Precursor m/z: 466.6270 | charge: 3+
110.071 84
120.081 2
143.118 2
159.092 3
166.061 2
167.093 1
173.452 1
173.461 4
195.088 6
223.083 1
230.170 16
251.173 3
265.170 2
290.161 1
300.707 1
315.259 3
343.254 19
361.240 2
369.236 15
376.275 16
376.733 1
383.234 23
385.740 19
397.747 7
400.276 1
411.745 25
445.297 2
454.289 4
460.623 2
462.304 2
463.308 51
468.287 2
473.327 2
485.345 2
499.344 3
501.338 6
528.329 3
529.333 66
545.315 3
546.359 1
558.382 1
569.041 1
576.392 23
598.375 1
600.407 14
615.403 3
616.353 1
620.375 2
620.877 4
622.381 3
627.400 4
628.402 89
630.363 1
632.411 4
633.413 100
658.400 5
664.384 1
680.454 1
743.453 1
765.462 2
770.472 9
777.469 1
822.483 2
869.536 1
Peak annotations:
* 376.275 = y1
* 463.308 = y2
* 576.392 = y3
* 633.413 = y4
* 770.472 = y5
* 385.740 = y5^2+
* 869.536 = y6
* 343.254 = b1
* 529.333 = b2
* 628.402 = b3
* 765.462 = b4
* 383.234 = b4^2+
* 822.483 = b5
* 411.745 = b5^2+
* 468.287 = b6^2+
* 445.297 = y2-H2O
* 558.382 = y3-H2O
* 615.403 = y4-H2O
* 376.733 = y5-H2O^2+
* 315.259 = a1
* 501.338 = a2
* 600.407 = a3
* 460.623 = precursor-H2O^3+
* 167.093 = int. HG-CO
* 195.088 = int. HG
* 110.071 = immonium H
* 159.092 = immonium W
* 230.170 = cleaved tag
Top hit: (tmt)-LWVHGLSK(tmt) - 99%
Modifications: a TMT 6/10/11-plex tag on the N-terminus and a TMT 6/10/11-plex tag on K8; Monoisotopic mass: 1396.8597 Da; Precursor error: -0.3 ppm; Backbone bonds with an ion: 7 of 7; Order not shown by the fragments: none

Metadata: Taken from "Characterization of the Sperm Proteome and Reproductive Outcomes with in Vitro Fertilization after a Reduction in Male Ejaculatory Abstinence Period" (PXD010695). Source species: Homo sapiens. Experimental condition: material: sperm from semen; clinical group: normal. Proteolysis: trypsin. The peptide ions were fragmented by HCD; the mass spectrometer was Orbitrap Fusion.